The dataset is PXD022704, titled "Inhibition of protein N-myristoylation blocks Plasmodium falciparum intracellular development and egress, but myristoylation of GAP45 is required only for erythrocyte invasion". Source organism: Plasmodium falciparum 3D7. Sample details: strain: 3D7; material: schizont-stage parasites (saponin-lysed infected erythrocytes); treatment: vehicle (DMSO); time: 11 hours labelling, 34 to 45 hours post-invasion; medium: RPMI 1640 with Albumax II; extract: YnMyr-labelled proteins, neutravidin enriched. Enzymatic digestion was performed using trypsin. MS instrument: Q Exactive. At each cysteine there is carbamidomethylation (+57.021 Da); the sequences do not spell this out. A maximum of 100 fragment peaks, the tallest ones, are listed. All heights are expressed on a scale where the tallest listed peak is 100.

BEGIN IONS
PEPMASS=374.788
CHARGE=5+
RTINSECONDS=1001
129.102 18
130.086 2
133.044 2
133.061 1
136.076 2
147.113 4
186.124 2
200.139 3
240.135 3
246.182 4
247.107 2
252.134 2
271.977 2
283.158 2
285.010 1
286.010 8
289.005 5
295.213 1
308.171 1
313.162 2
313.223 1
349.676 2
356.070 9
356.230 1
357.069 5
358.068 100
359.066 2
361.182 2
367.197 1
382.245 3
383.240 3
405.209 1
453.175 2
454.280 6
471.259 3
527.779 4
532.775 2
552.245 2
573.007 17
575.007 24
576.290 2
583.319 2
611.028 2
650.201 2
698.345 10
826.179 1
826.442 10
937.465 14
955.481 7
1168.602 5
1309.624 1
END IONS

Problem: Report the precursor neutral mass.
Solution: The expression (m/z − 1.00728) × 5 evaluates to 1868.904 Da.

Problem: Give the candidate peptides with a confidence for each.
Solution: AKINDCNVEKDEAHVK
ID confidence: 99%

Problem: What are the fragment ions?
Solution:
147.113	y1+
246.182	y2+
383.240	y3+
454.280	y4+
583.319	y5+
698.345	y6+
349.676	y6++
826.442	y7+
955.481	y8+
527.779	y9++
1168.602	y10+
200.139	b2+
313.223	b3+
129.102	y1-H2O+
130.086	y1-NH3+
283.158	y5-H2O++
405.209	y7-NH3++
937.465	y8-H2O+
576.290	y10-NH3++
295.213	b3-H2O+
308.171	AHV internal
356.230	KIN internal
453.175	DEAH internal
471.259	KIND internal
133.044	Imm-C(cam)

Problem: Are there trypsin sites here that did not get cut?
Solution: Total missed: 2 (after K2 and K10).